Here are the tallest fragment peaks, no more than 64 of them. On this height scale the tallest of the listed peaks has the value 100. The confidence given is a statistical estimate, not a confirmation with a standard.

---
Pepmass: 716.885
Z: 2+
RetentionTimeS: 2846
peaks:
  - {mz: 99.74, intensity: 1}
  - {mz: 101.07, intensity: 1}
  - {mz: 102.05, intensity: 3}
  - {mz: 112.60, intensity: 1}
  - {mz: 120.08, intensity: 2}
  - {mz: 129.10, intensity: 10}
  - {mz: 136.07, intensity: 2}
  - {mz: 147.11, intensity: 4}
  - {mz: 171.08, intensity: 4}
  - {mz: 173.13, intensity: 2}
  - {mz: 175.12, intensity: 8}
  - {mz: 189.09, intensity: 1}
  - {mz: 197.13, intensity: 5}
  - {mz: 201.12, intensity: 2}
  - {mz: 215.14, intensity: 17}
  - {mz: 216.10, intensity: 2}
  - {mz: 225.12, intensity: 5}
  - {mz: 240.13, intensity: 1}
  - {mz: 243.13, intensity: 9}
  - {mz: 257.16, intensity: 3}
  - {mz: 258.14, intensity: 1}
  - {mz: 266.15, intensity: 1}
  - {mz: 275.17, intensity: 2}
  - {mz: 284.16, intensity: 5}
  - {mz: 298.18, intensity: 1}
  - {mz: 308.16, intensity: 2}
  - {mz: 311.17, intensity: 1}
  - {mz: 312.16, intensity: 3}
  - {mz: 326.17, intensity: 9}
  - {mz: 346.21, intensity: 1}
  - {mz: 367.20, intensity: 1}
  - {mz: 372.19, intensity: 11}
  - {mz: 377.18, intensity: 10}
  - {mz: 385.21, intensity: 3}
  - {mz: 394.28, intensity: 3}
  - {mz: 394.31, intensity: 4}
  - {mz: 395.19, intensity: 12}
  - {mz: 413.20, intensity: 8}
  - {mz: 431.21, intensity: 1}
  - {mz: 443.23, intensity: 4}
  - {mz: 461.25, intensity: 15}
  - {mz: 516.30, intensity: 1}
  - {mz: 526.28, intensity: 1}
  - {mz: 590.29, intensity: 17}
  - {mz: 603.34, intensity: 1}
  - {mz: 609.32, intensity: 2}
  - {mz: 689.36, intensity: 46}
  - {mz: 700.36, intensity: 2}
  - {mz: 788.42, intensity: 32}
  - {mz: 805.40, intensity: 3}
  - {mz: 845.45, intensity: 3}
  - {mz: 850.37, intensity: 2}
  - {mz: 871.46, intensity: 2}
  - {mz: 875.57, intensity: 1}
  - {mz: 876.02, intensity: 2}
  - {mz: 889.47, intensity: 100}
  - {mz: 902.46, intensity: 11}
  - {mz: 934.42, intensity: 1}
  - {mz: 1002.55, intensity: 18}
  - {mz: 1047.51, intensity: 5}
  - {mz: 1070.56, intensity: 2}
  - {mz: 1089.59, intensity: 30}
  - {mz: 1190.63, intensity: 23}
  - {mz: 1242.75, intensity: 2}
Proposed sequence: ELTSITVVEGSAAR, very high, 99%
Molecular formula: C60H105N17O23 | Matched intensity: 73% | Cleavages seen: 9 of 13 | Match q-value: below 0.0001 | Precursor neutral mass: 1431.755 Da
Ion assignments:
y1 175.12
y5 461.25
y6 590.29
y7 689.36
y8 788.42
y9 889.47
y10 1002.55
y11 1089.59
y12 1190.63
b2 243.13
b4 431.21
y9-H2O 871.46
b2-H2O 225.12
b3-H2O 326.17
b4-H2O 413.20
b5-H2O 526.28
a1 102.05
a2 215.14
int TS-H2O 171.08
int SI-CO 173.13
int TS 189.09
int SI 201.12
int GSA 216.10
int VVEG 385.21

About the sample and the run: Biological source: Schistosoma mansoni. Proteins were cut into peptides with trypsin. Note that the instrument was Q Exactive HF.